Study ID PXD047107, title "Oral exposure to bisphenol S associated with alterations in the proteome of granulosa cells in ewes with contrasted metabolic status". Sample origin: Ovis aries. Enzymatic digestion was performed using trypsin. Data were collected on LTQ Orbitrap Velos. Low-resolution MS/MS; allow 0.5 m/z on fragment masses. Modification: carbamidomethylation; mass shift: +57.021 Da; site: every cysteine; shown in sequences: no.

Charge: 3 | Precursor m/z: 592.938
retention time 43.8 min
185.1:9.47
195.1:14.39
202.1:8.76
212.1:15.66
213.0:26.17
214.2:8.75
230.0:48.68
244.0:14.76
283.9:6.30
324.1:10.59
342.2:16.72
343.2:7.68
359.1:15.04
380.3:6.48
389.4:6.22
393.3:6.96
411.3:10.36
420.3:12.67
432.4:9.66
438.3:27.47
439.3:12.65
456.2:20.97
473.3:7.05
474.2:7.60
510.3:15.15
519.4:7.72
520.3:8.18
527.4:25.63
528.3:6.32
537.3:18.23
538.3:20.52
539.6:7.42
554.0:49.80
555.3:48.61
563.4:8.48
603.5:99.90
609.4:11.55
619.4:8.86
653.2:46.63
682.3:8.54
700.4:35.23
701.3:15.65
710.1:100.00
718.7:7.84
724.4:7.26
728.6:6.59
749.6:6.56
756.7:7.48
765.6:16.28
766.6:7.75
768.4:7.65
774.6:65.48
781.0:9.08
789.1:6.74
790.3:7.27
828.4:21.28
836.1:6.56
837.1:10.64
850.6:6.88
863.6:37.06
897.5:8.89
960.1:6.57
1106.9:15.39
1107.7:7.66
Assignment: DNENVVNEYSSHLEK (confidence 99%)
Mods: none | Elemental formula: C74H113N21O30 | Monoisotopic mass: 1775.7962 Da | Bond coverage: 9 of 14 | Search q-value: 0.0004 | Measured neutral mass: 1775.792 Da | Residues the ladder does not order: D1-N2, S10-H12, L13-K15
Annotated peaks:
y3^2+: 195.1
a2: 202.1
b2-18: 212.1
b2-17: 213.0
b2: 230.0
b3: 359.1
y3: 389.4
b7^2+: 393.3
y7^2+: 432.4
b4-17: 456.2
b4: 473.3
y9^2+: 554.0
y10^2+: 603.5
y11^2+: 653.2
y6-18: 682.3
y6: 700.4
y6 M+1: 701.3
y12^2+: 710.1
y13-18^2+: 765.6
b7-17: 768.4
y13^2+: 774.6
y7: 863.6